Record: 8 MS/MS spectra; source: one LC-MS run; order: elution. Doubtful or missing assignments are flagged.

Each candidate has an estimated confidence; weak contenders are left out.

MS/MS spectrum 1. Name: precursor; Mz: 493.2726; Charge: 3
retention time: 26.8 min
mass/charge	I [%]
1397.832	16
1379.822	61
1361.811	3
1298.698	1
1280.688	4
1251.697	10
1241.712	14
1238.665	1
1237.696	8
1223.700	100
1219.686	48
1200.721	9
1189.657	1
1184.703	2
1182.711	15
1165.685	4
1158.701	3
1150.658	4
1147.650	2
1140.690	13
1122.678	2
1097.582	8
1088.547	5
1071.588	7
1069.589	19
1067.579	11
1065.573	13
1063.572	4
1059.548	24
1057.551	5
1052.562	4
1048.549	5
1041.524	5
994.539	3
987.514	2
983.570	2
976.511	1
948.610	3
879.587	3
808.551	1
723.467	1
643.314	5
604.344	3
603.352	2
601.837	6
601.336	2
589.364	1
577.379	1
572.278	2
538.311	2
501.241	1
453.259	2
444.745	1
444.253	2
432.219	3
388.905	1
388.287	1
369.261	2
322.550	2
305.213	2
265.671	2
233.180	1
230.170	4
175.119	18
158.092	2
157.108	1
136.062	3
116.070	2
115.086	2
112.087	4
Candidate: (+304.21)-K(+304.21)AAS(+79.97)QER
Reliability: medium
Assigned peaks:
m/z 112.087: Imm-R-17
m/z 157.108: y1-18
m/z 158.092: y1-17
m/z 175.119: y1
m/z 305.213: intact tag
m/z 369.261: b1^2
m/z 432.219: y3
m/z 501.241: y4-98
m/z 572.278: y5-98
m/z 603.352: b6-98^2
m/z 643.314: y6-98
m/z 808.551: b2
m/z 879.587: b3
m/z 948.610: b4-98

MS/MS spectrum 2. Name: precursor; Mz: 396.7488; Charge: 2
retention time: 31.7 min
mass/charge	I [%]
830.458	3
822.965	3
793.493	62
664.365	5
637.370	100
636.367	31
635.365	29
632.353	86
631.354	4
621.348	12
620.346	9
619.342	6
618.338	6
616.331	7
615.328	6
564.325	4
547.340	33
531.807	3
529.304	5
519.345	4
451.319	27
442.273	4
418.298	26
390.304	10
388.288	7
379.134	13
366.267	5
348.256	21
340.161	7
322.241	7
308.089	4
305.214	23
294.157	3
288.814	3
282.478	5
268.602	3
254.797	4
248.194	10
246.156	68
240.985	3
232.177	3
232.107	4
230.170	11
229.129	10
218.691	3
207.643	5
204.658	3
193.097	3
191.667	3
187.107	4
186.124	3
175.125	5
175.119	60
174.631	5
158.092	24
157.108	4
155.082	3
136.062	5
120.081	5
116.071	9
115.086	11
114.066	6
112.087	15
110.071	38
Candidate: none found

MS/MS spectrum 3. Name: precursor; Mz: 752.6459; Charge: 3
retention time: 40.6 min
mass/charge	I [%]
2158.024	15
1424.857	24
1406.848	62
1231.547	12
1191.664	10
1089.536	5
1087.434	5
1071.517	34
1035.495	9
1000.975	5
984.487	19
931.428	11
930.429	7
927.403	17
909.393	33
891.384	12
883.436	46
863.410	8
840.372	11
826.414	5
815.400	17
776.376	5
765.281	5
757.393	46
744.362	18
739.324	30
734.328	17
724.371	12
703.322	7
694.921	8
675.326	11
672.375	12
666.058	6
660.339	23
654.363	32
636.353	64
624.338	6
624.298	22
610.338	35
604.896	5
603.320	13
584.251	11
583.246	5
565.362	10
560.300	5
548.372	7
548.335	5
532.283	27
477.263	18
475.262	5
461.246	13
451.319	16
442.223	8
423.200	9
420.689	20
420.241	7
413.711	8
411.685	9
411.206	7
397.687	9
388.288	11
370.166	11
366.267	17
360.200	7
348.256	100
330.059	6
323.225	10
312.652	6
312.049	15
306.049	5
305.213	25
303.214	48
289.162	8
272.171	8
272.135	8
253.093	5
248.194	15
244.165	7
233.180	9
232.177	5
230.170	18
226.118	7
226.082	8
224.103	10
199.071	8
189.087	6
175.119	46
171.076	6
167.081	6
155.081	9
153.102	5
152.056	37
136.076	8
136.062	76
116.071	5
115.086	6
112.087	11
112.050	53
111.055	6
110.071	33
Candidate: (+304.21)-DGM(+15.99)DTSC(+57.02)STGS(+79.97)PGAATANR
Reliability: high
PTMs: a TMTpro tag on the N-terminus, oxidation on M3, carbamidomethylation on C7 and phosphorylation on S11; Calculated monoisotopic mass: 2254.9156 Da; Mass error: +0.1 ppm; Bonds covered: 15 of 18
Assigned peaks:
m/z 112.087: Imm-R-17
m/z 175.119: y1
m/z 226.118: internal-PGA
m/z 272.135: y2-17
m/z 289.162: y2
m/z 305.213: intact tag
m/z 360.200: y3
m/z 413.711: y9-98^2
m/z 420.241: b1
m/z 442.223: y10-98^2
m/z 461.246: y4
m/z 477.263: b2
m/z 532.283: y5
m/z 560.300: b3-64
m/z 603.320: y6
m/z 624.298: b3
m/z 660.339: y7
m/z 675.326: b4-64
m/z 739.324: b4
m/z 757.393: y8
m/z 776.376: b5-64
m/z 826.414: y9-98
m/z 840.372: b5
m/z 863.410: b6-64
m/z 883.436: y10-98
m/z 909.393: b6-18
m/z 927.403: b6
m/z 984.487: y11-98
m/z 1071.517: y12-98
m/z 1087.434: b7
m/z 1231.547: y13-98

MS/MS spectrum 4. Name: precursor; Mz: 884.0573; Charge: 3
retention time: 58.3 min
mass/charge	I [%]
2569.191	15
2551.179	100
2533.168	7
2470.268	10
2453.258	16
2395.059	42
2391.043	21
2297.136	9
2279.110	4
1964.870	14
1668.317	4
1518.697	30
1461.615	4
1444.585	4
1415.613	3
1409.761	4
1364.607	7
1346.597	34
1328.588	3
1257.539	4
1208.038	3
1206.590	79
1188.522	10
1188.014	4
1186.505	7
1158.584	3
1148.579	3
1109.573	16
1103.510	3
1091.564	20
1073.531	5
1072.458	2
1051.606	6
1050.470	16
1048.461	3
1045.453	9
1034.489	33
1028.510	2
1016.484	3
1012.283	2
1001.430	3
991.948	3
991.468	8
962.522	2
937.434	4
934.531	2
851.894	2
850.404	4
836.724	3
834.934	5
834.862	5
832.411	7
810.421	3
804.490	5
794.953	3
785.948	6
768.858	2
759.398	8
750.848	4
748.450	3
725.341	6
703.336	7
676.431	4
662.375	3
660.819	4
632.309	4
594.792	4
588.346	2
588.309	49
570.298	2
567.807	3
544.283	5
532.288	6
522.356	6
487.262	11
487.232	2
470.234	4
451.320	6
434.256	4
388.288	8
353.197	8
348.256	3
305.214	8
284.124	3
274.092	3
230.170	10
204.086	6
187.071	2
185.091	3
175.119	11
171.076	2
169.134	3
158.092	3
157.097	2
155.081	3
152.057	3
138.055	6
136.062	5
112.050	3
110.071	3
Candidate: (+304.21)-ERDSGLEDGGES(+79.97)PSFDTPSQR
Reliability: high
PTMs: a TMTpro tag on the N-terminus and phosphorylation on S12; Calculated monoisotopic mass: 2649.1516 Da; Mass error: -0.6 ppm; Bonds covered: 15 of 20
Assigned peaks:
m/z 157.097: internal-PS-28
m/z 158.092: y1-17
m/z 175.119: y1
m/z 185.091: internal-PS
m/z 187.071: internal-GE
m/z 305.214: intact tag
m/z 353.197: b3^2
m/z 434.256: b1
m/z 470.234: y4-17
m/z 487.262: y4
m/z 570.298: y5-18
m/z 588.309: y5
m/z 594.792: b8-18^2
m/z 632.309: b9^2
m/z 660.819: b10^2
m/z 703.336: y6
m/z 725.341: b11^2
m/z 832.411: b5-17
m/z 850.404: y7
m/z 851.894: b14-98^2
m/z 934.531: a6
m/z 937.434: y8
m/z 962.522: b6
m/z 1016.484: y9-18
m/z 1034.489: y9
m/z 1091.564: b7
m/z 1103.510: y10-98
m/z 1206.590: b8
m/z 1346.597: y13-98
m/z 1461.615: y14-98
m/z 1518.697: b12-98
m/z 1964.870: b16-98

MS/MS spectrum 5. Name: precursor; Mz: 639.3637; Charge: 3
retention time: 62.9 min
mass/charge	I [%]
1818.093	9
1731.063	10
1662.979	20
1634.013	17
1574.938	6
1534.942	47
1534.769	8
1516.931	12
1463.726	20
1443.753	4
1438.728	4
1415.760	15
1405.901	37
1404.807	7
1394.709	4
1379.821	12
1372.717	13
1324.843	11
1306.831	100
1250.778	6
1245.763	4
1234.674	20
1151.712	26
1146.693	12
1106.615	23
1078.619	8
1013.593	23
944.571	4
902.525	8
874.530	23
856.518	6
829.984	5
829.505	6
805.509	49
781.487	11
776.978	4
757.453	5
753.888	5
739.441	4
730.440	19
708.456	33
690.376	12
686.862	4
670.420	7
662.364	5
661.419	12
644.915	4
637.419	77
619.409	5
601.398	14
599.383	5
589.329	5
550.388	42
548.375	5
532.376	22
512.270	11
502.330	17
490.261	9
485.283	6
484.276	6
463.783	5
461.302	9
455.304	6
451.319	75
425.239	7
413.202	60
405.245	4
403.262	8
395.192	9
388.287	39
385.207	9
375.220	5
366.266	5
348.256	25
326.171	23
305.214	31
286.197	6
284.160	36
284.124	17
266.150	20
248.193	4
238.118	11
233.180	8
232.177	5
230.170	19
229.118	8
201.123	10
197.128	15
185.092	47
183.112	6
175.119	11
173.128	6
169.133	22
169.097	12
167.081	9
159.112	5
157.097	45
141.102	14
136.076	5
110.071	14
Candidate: not identified

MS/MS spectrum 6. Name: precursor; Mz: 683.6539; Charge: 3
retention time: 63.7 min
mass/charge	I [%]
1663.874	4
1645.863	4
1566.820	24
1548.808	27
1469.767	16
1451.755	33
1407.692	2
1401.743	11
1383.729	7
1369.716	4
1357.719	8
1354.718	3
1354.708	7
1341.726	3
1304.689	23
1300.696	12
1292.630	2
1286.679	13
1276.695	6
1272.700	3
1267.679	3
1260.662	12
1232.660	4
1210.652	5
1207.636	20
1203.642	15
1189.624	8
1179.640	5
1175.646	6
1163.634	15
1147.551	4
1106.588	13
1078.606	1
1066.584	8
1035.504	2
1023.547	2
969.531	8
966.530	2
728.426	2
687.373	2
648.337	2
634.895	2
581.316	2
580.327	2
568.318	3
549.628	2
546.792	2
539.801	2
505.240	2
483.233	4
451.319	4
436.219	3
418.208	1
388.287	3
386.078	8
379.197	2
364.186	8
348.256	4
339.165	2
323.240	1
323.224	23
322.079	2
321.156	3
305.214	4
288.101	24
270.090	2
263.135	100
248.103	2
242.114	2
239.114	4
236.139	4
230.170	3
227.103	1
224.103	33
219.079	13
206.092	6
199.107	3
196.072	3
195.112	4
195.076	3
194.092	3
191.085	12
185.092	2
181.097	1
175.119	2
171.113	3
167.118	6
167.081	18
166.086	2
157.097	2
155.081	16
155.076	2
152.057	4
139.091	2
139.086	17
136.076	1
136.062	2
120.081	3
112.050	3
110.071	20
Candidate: no confident match

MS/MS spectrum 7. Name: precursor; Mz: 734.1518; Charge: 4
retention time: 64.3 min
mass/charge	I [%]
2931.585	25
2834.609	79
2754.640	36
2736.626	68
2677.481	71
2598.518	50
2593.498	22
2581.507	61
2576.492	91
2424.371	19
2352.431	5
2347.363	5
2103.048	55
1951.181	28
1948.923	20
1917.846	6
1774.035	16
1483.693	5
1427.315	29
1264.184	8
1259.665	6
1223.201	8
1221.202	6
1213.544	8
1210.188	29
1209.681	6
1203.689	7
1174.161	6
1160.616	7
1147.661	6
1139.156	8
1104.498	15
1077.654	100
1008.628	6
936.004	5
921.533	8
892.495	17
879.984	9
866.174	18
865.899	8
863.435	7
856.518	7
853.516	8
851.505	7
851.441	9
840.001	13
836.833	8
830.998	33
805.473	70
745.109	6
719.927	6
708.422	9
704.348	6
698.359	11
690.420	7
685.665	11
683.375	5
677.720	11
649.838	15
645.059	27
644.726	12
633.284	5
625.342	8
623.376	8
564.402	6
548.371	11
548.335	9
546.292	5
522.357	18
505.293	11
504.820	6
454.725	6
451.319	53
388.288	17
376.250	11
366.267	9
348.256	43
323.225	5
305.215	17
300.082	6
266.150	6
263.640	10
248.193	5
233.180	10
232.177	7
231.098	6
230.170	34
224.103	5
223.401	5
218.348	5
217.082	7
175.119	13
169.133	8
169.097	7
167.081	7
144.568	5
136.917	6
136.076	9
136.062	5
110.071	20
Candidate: no reliable match

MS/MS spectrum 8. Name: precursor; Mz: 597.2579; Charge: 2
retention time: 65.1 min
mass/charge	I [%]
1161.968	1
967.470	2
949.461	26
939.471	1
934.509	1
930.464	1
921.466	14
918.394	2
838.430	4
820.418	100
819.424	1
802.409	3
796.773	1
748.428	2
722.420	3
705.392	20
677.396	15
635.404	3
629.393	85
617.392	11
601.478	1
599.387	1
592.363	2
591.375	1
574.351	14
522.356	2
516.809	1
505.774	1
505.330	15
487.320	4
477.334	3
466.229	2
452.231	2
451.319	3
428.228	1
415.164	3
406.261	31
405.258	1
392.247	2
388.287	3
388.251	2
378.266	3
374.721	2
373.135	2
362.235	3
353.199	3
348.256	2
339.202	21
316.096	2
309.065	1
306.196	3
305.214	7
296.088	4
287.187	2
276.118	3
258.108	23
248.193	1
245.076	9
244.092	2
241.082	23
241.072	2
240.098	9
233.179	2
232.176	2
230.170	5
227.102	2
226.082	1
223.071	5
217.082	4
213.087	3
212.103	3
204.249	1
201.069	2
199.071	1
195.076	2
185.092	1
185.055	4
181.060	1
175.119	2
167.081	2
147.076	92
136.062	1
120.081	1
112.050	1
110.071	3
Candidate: (+304.21)-TVS(+79.97)MDEQ
Reliability: fairly high
PTMs: a TMTpro tag on the N-terminus and phosphorylation on S3; Calculated monoisotopic mass: 1192.5008 Da; Mass error: +0.4 ppm; Bonds covered: 4 of 6
Assigned peaks:
m/z 147.076: y1
m/z 217.082: internal-DE-28
m/z 245.076: internal-DE
m/z 258.108: y2-18
m/z 276.118: y2
m/z 305.214: intact tag
m/z 373.135: y3-18
m/z 378.266: a1
m/z 406.261: b1
m/z 477.334: a2
m/z 487.320: b2-18
m/z 505.330: b2
m/z 574.351: b3-98
m/z 705.392: b4-98
m/z 820.418: b5-98
m/z 918.394: b5
m/z 949.461: b6-98

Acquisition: Sample from Rattus norvegicus. Experimental condition: material: hippocampus; time: aged (70 weeks old at start); extract: phosphopeptide enrichment; tmt mix: ethanol gavage and water gavage rats; fraction: 11. enzyme=trypsin. Data were collected on Q Exactive HF.